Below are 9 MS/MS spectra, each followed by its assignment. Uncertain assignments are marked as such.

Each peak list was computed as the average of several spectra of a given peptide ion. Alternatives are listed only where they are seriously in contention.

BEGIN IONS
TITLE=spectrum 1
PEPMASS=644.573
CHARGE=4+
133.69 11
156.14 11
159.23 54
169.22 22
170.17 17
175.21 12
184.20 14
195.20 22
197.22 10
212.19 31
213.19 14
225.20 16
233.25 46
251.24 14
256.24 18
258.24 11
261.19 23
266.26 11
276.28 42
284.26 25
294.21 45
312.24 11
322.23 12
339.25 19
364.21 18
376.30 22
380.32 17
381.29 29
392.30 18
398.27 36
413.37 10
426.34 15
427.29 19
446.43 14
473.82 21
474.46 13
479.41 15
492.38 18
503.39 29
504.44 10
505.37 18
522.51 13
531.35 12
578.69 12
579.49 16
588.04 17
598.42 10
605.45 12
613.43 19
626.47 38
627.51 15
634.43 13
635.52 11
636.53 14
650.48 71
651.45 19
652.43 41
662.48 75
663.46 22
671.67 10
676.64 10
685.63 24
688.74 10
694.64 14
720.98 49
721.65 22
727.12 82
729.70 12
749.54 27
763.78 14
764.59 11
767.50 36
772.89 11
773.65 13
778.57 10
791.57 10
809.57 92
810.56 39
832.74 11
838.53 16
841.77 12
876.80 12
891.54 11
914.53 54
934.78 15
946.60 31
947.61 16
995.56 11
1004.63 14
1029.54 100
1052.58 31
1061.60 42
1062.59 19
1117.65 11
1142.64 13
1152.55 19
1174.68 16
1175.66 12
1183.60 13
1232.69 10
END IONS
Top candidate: NPWPNVDAHSGLLLN(+0.98)HFGLSETR - secure
PTMs: deamidation on N15
Elemental formula: C115H171N33O35
Theoretical neutral mass: 2574.2615 Da
Peak identities: 175.21 [y1]; 276.28 [y2]; 492.38 [y4]; 605.45 [y5]; 662.48 [y6]; 809.57 [y7]; 946.60 [y8]; 1061.60 [y9]; 1174.68 [y10]; 729.70 [y13(2+)]; 841.77 [y15(2+)]; 934.78 [y17(2+)]; 727.12 [y20(3+)]; 212.19 [b2]; 398.27 [b3]; 767.50 [b21(3+)]; 258.24 [y2-18]; 195.20 [b2-17]; 380.32 [b3-18]; 381.29 [b3-17]; 184.20 [a2]; 159.23 [immonium W]; 663.46 [y6+i]; 810.56 [y7+i]; 947.61 [y8+i]; 1062.59 [y9+i]

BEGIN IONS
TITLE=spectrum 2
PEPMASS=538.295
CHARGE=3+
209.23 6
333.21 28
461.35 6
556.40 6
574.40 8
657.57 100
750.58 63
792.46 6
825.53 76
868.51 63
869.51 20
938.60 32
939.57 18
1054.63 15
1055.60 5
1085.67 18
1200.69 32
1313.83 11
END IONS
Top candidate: LSVLDFLHNQLADK - secure
PTMs: none
Elemental formula: C73H117N19O22
Theoretical neutral mass: 1611.8621 Da
Peak identities: 333.21 [y3]; 574.40 [y5]; 825.53 [y7]; 938.60 [y8]; 1085.67 [y9]; 1200.69 [y10]; 1313.83 [y11]; 657.57 [y11(2+)]; 750.58 [y13(2+)]; 556.40 [y5-18]; 939.57 [y8+i]

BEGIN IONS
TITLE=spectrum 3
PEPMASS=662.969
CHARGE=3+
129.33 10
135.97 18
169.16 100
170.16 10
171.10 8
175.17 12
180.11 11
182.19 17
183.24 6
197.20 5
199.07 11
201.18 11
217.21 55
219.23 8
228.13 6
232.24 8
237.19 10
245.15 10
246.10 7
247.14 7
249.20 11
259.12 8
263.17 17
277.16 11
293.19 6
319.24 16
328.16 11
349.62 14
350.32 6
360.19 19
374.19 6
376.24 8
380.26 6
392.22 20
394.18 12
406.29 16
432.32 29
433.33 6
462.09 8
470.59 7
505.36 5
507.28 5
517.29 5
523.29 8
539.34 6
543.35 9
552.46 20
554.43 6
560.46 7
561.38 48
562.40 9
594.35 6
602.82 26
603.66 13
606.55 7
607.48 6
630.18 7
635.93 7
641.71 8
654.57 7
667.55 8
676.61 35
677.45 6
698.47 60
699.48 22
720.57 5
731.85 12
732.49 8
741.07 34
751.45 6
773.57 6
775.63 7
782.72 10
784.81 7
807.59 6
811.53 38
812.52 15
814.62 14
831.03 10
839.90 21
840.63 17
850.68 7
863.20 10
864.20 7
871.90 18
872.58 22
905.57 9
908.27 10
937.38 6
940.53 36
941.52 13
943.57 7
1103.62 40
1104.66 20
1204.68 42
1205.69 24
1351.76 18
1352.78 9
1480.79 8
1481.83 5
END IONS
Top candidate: LMDM(+15.99)EFTYELHELSGR - secure
PTMs: oxidation on M4
Elemental formula: C86H131N21O29S2
Theoretical neutral mass: 1985.8863 Da
Peak identities: 175.17 [y1]; 232.24 [y2]; 319.24 [y3]; 432.32 [y4]; 561.38 [y5]; 698.47 [y6]; 811.53 [y7]; 406.29 [y7(2+)]; 940.53 [y8]; 1103.62 [y9]; 552.46 [y9(2+)]; 1204.68 [y10]; 602.82 [y10(2+)]; 1351.76 [y11]; 676.61 [y11(2+)]; 1480.79 [y12]; 741.07 [y12(2+)]; 814.62 [y13(2+)]; 871.90 [y14(2+)]; 937.38 [y15(2+)]; 245.15 [b2]; 360.19 [b3]; 507.28 [b4]; 667.55 [y11-18(2+)]; 217.21 [a2]; 433.33 [y4+i]; 562.40 [y5+i]; 699.48 [y6+i]; 812.52 [y7+i]; 941.52 [y8+i]; 1104.66 [y9+i]; 1205.69 [y10+i]; 1352.78 [y11+i]; 1481.83 [y12+i]

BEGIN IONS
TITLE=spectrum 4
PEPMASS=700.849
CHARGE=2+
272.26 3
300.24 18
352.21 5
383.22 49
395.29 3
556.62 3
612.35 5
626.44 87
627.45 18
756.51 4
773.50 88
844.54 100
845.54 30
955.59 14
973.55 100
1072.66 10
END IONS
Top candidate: QEAVEAFGSLHGR - probable
PTMs: none
Elemental formula: C60H93N19O20
Theoretical neutral mass: 1399.6844 Da
Peak identities: 626.44 [y6]; 773.50 [y7]; 844.54 [y8]; 973.55 [y9]; 1072.66 [y10]; 352.21 [y3-17]; 756.51 [y7-17]; 955.59 [y9-18]; 627.45 [y6+i]; 845.54 [y8+i]

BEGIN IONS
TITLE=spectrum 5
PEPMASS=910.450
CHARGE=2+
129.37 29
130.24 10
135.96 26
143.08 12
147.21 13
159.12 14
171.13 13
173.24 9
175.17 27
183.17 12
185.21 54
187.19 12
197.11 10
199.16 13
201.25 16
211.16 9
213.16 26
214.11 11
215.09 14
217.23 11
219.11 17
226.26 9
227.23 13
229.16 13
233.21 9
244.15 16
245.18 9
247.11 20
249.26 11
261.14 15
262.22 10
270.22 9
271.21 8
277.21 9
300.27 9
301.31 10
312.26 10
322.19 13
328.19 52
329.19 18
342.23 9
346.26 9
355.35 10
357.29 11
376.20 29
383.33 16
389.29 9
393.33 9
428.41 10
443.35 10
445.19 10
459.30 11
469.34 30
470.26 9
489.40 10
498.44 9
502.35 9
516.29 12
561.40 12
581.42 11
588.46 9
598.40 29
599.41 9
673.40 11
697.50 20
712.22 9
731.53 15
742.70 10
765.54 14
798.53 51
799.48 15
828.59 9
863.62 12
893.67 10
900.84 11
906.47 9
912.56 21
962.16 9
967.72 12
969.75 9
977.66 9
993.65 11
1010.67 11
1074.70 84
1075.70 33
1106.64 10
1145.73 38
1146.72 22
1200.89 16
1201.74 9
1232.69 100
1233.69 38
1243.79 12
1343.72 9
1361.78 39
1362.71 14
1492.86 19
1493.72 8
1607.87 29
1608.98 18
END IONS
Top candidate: LVDMESAYLTVEFFR - secure
PTMs: none
Elemental formula: C84H126N18O25S
Theoretical neutral mass: 1818.8862 Da
Peak identities: 175.17 [y1]; 322.19 [y2]; 469.34 [y3]; 598.40 [y4]; 697.50 [y5]; 798.53 [y6]; 1074.70 [y8]; 1145.73 [y9]; 1232.69 [y10]; 1361.78 [y11]; 1492.86 [y12]; 1607.87 [y13]; 213.16 [b2]; 328.19 [b3]; 459.30 [b4]; 588.46 [b5]; 581.42 [y4-17]; 1343.72 [y11-18]; 185.21 [a2]; 300.27 [a3]; 470.26 [y3+i]; 599.41 [y4+i]; 799.48 [y6+i]; 1075.70 [y8+i]; 1146.72 [y9+i]; 1233.69 [y10+i]; 1362.71 [y11+i]; 1493.72 [y12+i]; 1608.98 [y13+i]

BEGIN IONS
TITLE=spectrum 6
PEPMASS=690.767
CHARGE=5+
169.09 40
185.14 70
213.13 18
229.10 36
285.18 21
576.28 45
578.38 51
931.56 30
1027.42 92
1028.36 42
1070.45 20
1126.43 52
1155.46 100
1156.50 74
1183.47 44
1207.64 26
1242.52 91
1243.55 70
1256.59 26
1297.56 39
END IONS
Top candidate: LGLVEC(+57.02)MNHELLQPYPVLHEKPGDLVAHIK - uncertain
Peak identities: 1183.47 [b10]; 931.56 [y9-18]

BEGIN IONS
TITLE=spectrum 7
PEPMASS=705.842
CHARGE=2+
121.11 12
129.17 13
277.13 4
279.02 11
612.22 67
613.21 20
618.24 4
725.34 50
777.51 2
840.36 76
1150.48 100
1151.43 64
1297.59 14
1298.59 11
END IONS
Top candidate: LFFYDLYGGGMK - probable
PTMs: none
Elemental formula: C69H95N13O17S
Theoretical neutral mass: 1409.6690 Da
Peak identities: 612.22 [y6]; 725.34 [y7]; 840.36 [y8]; 1150.48 [y10]; 1297.59 [y11]; 129.17 [y1-18]; 613.21 [y6+i]; 1151.43 [y10+i]; 1298.59 [y11+i]

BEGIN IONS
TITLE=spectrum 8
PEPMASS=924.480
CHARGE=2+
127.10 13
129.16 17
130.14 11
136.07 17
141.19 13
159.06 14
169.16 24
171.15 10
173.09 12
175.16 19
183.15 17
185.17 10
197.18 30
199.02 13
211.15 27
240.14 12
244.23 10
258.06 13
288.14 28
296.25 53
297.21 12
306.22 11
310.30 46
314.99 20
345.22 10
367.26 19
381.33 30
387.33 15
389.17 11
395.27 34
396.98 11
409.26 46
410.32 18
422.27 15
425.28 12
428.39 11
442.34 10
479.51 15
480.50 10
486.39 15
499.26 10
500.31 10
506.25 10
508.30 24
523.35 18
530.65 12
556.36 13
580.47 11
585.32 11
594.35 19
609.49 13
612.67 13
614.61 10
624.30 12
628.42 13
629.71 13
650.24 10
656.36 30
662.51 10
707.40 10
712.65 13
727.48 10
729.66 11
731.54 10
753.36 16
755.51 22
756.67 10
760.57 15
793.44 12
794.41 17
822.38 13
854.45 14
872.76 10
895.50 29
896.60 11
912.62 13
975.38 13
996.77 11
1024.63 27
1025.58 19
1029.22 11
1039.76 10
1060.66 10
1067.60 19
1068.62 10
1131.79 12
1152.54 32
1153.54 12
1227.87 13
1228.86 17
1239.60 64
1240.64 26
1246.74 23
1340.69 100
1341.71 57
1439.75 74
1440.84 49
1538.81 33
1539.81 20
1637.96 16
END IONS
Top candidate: LPVVVTSQETSLATSC(+57.02)R - secure
PTMs: carbamidomethylation on C16
Elemental formula: C77H134N22O28S
Theoretical neutral mass: 1846.9459 Da
Peak identities: 175.16 [y1]; 422.27 [y3]; 523.35 [y4]; 594.35 [y5]; 707.40 [y6]; 794.41 [y7]; 895.50 [y8]; 1024.63 [y9]; 1152.54 [y10]; 1239.60 [y11]; 1340.69 [y12]; 1439.75 [y13]; 1538.81 [y14]; 1637.96 [y15]; 211.15 [b2]; 310.30 [b3]; 409.26 [b4]; 508.30 [b5]; 609.49 [b6]; 506.25 [y4-17]; 183.15 [a2]; 381.33 [a4]; 896.60 [y8+i]; 1025.58 [y9+i]; 1153.54 [y10+i]; 1240.64 [y11+i]; 1341.71 [y12+i]; 1440.84 [y13+i]; 1539.81 [y14+i]

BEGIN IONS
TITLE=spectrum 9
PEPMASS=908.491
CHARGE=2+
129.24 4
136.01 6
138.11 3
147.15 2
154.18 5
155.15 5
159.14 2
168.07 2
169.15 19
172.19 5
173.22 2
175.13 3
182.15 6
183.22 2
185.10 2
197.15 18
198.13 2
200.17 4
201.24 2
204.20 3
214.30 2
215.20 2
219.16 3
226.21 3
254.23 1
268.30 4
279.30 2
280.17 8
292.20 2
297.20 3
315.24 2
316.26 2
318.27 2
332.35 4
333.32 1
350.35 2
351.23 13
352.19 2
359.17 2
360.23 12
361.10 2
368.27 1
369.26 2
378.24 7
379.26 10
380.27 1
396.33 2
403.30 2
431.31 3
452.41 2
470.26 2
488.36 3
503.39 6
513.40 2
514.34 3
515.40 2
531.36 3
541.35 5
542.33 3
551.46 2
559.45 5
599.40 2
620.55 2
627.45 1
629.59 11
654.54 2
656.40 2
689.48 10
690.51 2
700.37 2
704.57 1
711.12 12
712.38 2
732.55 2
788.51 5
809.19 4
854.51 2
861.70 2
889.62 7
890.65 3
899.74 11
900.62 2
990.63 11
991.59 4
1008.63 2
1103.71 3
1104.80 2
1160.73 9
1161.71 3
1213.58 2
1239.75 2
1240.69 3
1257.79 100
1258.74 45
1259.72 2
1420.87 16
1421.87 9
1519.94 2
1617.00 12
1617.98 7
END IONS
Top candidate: QAPVYPGLTTVWGSLAR - secure
PTMs: none
Elemental formula: C84H130N22O23
Theoretical neutral mass: 1814.9679 Da
Peak identities: 175.13 [y1]; 503.39 [y5]; 689.48 [y6]; 788.51 [y7]; 889.62 [y8]; 990.63 [y9]; 1103.71 [y10]; 1160.73 [y11]; 1257.79 [y12]; 629.59 [y12(2+)]; 1420.87 [y13]; 711.12 [y13(2+)]; 1617.00 [y15]; 809.19 [y15(2+)]; 200.17 [b2]; 297.20 [b3]; 396.33 [b4]; 559.45 [b5]; 1239.75 [y12-18]; 1240.69 [y12-17]; 182.15 [b2-18]; 279.30 [b3-18]; 280.17 [b3-17]; 378.24 [b4-18]; 379.26 [b4-17]; 541.35 [b5-18]; 172.19 [a2]; 531.36 [a5]; 899.74 [parent-18(2+)]; 380.27 [b4-17+i]; 690.51 [y6+i]; 890.65 [y8+i]; 991.59 [y9+i]; 1104.80 [y10+i]; 1161.71 [y11+i]; 1258.74 [y12+i]; 1421.87 [y13+i]; 1617.98 [y15+i]

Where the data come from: The sample was prepared from Zea mays. Dissociation method: HCD. Fragment tolerance: 0.5 m/z.